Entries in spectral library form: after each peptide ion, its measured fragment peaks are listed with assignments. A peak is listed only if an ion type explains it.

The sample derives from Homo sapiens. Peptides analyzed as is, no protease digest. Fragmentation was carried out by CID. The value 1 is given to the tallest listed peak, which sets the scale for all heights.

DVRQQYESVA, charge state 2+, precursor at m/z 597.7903
1006.453[0.11] <b8>
988.441[0.05] <b8-H2O>
919.424[0.08] <b7>
790.382[0.07] <b6>
627.315[0.04] <b5>
589.272[0.05] <precursor-NH3++>
588.779[0.12] <precursor-H2O++>
553.267[0.81] <b9++>
544.262[1.00] <b9-H2O++>
503.734[0.16] <b8++>
494.729[0.10] <b8-H2O++>
421.170[0.02] <int QYE>
405.193[0.03] <y4>
371.203[0.02] <b3>
293.110[0.02] <int YE>
276.153[0.03] <y3>
Confidence: confident